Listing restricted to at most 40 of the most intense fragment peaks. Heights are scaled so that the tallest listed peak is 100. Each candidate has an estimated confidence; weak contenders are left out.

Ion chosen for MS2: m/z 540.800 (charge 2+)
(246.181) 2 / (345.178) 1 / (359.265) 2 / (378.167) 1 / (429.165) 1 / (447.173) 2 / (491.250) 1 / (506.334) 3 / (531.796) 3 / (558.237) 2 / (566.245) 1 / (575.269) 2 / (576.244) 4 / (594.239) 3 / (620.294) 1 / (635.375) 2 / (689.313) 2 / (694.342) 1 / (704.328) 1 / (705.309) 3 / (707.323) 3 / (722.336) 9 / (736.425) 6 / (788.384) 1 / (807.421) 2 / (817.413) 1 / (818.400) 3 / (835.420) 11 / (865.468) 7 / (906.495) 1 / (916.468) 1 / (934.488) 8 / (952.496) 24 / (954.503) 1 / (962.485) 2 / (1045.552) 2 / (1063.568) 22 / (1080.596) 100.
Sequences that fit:
- KSETEFLVK (confidence 0.99)
PTMs: none; Formula: C49H81N11O16; Matched intensity: 82%; Bond coverage: 8 of 8; Protein: Hypothetical lipoprotein (Fjoh_3417, A5FEE3); Position in protein: 125-133; Neutral mass: 1079.585 Da; Order not fixed by the main ion series: none
Fragment assignments:
246.181	y2
345.178	b3
359.265	y3
378.167	int TEF
447.173	int SETE
491.250	int TEFL
506.334	y4
531.796	precursor-H2O(2+)
558.237	b5-NH3
575.269	b5
635.375	y5
694.342	a6
704.328	b6-H2O
705.309	b6-NH3
722.336	b6
736.425	y6
807.421	a7
817.413	b7-H2O
818.400	b7-NH3
835.420	b7
865.468	y7
906.495	a8
934.488	b8
952.496	y8
1080.596	precursor

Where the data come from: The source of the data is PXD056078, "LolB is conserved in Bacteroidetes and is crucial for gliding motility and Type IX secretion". The sample was sourced from Flavobacterium johnsoniae. Proteins were proteolysed with trypsin. Data acquired on timsTOF Pro.